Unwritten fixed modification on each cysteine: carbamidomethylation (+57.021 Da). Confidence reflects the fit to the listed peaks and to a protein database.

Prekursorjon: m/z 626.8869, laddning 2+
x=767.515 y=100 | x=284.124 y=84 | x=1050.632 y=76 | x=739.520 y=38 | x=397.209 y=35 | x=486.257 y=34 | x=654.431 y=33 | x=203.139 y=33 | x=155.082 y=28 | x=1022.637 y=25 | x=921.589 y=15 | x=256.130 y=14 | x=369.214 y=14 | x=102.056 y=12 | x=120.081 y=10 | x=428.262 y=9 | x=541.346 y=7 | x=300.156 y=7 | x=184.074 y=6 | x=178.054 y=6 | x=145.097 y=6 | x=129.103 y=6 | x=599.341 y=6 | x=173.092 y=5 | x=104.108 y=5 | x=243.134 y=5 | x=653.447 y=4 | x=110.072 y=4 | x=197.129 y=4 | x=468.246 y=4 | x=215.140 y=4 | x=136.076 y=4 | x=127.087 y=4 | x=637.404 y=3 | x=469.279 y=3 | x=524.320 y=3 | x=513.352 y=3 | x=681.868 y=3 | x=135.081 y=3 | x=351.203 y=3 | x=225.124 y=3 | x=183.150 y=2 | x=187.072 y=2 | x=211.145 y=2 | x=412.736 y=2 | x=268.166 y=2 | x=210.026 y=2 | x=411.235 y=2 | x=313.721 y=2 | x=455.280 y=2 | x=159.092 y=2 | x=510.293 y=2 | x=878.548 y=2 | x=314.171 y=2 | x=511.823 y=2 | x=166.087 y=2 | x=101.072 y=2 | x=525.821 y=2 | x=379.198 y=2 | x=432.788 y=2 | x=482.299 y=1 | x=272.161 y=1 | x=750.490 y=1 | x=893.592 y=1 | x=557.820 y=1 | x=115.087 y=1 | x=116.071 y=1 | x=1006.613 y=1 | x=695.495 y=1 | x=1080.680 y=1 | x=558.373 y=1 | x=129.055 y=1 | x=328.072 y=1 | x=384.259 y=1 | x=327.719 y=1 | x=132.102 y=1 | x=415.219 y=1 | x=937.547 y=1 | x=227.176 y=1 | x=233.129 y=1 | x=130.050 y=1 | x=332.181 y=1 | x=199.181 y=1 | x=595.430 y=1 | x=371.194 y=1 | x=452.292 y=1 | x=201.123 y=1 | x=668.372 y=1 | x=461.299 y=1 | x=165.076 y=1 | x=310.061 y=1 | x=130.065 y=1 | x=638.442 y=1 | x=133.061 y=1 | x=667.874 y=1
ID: TAVRLLLPGELA
Reliability: high
Elemental formula: C57H101N15O16
Monoisotopic mass: 1251.7551 Da
Precursor error: +3.3 ppm
Share of listed intensity explained: 81%
Backbone bonds with an ion: 9 of 11
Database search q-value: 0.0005
Neutral mass: 1251.759 Da
Stretches of unproven order: T1-A2, L11-A12
Explained peaks:
m/z 102.056: E immonium
m/z 145.097: a2
m/z 155.082: b2-H2O
m/z 173.092: b2
m/z 183.150: int LP-CO
m/z 187.072: int GE
m/z 199.181: int LL-CO
m/z 203.139: y2
m/z 211.145: int LP
m/z 215.140: int EL-CO
m/z 225.124: int EL-H2O
m/z 227.176: int LL
m/z 243.134: int EL
m/z 268.166: int LPG
m/z 272.161: b3
m/z 284.124: int PGE
m/z 300.156: int GEL
m/z 314.171: y3-H2O
m/z 327.719: b6++
m/z 332.181: y3
m/z 371.194: y4-H2O
m/z 384.259: b7++
m/z 397.209: int LPGE
m/z 411.235: b4-NH3
m/z 428.262: b4
m/z 432.788: b8++
m/z 452.292: b9-H2O++
m/z 461.299: b9++
m/z 468.246: y5-H2O
m/z 482.299: y9-H2O++
m/z 486.257: y5
m/z 513.352: a5
m/z 524.320: b5-NH3
m/z 525.821: b10++
m/z 541.346: b5
m/z 599.341: y6
m/z 637.404: b6-NH3
m/z 654.431: b6
m/z 739.520: a7
m/z 750.490: b7-NH3
m/z 767.515: b7
m/z 893.592: a9
m/z 921.589: b9
m/z 1022.637: a10
m/z 1050.632: b10
m/z 1080.680: y10

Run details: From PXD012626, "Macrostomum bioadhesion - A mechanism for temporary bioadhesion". Sample origin: Macrostomum lignano. Recorded for this sample: strain: DV1; material: tail tissue; extract: deglycosylated. Proteins were proteolysed with Lys-N. Instrument used: Q Exactive. Fragmentation used: HCD.